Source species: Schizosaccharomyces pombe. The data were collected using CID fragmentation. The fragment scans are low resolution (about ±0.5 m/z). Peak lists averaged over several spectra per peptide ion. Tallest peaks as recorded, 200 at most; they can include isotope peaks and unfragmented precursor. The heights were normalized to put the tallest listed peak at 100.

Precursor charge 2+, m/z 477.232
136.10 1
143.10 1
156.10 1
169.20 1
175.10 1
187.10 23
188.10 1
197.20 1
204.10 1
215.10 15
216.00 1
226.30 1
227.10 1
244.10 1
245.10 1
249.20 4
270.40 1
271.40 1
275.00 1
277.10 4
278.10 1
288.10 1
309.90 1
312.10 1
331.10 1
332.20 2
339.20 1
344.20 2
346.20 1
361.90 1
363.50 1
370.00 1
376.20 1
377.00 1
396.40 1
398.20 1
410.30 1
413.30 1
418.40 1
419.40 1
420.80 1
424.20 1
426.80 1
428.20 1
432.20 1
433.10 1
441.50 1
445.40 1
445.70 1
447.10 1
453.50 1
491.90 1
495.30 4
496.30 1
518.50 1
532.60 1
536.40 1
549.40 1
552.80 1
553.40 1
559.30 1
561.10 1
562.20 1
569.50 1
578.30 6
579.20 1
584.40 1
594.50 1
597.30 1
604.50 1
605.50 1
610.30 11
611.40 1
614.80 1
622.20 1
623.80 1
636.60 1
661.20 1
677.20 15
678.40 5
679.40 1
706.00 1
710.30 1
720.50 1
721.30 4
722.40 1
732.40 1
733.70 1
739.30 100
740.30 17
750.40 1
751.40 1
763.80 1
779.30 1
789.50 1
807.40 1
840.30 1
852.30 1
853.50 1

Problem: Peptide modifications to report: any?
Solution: No, none to report.

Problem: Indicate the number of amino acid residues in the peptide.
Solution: Number of residues: 9.

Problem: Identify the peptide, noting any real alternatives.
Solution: TLEDYGAGK
Estimated confidence: 0.99

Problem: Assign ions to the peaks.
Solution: y5 = 495.30; y6 = 610.30; y7 = 739.30; b2 = 215.10; y7-18 = 721.30; a2 or y2-17 = 187.10; y5 iso1 = 496.30; y6 iso1 = 611.40; y7-18 iso1 = 722.40; y7 iso1 = 740.30

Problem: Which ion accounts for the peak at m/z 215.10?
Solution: Assignment for m/z 215.10: b2, i.e. the first 2 residues (TL), charge 1+.

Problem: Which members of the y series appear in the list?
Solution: y5, y6 and y7.

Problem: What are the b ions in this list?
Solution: b2.